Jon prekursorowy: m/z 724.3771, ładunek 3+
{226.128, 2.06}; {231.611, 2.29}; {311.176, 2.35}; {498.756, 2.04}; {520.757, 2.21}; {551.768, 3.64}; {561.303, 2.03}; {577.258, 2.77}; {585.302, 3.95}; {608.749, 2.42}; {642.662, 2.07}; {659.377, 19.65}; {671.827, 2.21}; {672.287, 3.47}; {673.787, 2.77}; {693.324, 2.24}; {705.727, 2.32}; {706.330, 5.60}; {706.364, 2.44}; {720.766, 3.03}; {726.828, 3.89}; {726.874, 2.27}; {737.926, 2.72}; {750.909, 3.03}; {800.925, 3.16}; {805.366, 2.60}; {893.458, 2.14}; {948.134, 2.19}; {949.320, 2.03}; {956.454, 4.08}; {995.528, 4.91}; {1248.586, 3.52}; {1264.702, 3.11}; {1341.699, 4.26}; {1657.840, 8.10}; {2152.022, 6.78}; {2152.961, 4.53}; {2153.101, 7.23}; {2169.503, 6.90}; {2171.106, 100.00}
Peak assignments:
mz,ion
800.925,y15^2+
1657.840,y16 +G
893.458,y17^2+ +Q
551.768,b11^2+
956.454,b19^2+
995.528,y9-NH3
2171.106,precursor
Hits:
  GSLQQGTHGVHGSPLKPDDIK, medium, 80%
Measured neutral mass: 2170.109 Da

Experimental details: Protein cleavage by trypsin. Fragmentation: CID; instrument: autoflex.